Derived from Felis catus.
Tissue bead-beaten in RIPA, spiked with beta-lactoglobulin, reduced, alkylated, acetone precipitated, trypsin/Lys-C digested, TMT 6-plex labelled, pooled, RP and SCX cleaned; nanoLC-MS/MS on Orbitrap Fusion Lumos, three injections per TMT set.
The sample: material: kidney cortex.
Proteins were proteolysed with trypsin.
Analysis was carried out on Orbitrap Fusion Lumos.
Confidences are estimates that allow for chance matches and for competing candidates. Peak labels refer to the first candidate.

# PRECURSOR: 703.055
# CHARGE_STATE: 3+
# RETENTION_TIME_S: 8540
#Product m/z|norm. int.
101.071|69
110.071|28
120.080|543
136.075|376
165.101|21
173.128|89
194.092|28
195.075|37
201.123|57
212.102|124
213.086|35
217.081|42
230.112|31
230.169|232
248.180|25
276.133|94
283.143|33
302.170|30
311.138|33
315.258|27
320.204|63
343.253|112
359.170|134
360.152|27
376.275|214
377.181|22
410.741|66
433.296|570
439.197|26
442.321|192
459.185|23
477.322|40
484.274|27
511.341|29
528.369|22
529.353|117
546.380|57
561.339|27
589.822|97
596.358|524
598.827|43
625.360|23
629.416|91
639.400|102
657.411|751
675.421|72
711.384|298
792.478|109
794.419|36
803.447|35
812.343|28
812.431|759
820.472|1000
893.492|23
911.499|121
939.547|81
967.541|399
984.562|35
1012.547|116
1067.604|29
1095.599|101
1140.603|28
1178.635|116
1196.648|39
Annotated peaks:
376.275: y(1)
433.296: y(2)
596.358: y(3)
711.384: y(4)
812.431: y(5)
911.499: y(6)
1012.547: y(7)
1140.603: y(8)
343.253: b(1)
442.321: b(2)
529.353: b(3)
657.411: b(4)
820.472: b(5)
967.541: b(6)
1095.599: b(7)
1196.648: b(8)
794.419: y(5)-H2O
893.492: y(6)-H2O
511.341: b(3)-H2O
639.400: b(4)-H2O
803.447: b(5)-NH3
1178.635: b(8)-H2O
315.258: a(1)
629.416: a(4)
792.478: a(5)
939.547: a(6)
1067.604: a(7)
173.128: int. TV-CO
201.123: int. TV
212.102: int. QT-H2O
217.081: int. TD
230.112: int. QT
276.133: int. FQ
283.143: int. YF-CO
302.170: int. TVT
311.138: int. YF
359.170: int. FQT-H2O
377.181: int. FQT
439.197: int. QYF
101.071: Imm-Q
120.080: Imm-F
136.075: Imm-Y
230.169: tag ion
Top candidate: (tmt)-LVSQYFQTVTDYGK(tmt) - 99%
Modifications: a TMT 6/10/11-plex tag on the N-terminus and a TMT 6/10/11-plex tag on K14; Formula: C92[13C]8H153N19[15N]2O28; Monoisotopic mass: 2106.1403 Da; Explained intensity: 91%; Cleavages seen: 13 of 13; Protein match: Apolipoprotein A-II (APOA2, A0ABI7XX38); Species: Felis catus; Neutral mass: 2106.143 Da